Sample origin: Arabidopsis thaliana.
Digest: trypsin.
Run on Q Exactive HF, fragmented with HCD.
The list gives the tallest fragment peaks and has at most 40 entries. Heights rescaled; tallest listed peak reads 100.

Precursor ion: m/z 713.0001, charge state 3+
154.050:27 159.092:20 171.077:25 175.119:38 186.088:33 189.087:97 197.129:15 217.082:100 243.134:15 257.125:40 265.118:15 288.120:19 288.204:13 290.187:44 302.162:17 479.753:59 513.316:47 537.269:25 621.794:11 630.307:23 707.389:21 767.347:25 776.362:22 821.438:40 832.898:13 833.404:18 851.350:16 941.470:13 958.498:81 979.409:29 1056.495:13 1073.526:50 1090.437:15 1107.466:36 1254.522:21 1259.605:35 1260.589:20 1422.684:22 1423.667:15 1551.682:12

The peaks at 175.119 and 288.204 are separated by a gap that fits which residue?
Peak-to-peak difference 113.085; matches leucine or isoleucine (L/I), residue mass 113.084.

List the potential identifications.
SEAGQIEYWDHNH[Carbamidomethyl]PQLR (highly likely)

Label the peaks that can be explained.
  159.092 immonium W
  175.119 y1
  186.088 int GQ
  189.087 a2
  217.082 b2
  243.134 int IE
  257.125 int AGQ
  288.120 b3
  288.204 y2
  479.753 y7++
  513.316 y4
  537.269 y8++
  621.794 y9-NH3++
  630.307 y9++
  707.389 y5
  767.347 y11-H2O++
  776.362 y11++
  821.438 y6
  832.898 y12++
  833.404 y12++ isotope
  941.470 y7-NH3
  958.498 y7
  1056.495 y8-NH3
  1073.526 y8
  1259.605 y9

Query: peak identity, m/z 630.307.
The ion at m/z 630.307 is y9++, corresponding to the last 9 residues (WDHNHPQLR), charge 2+.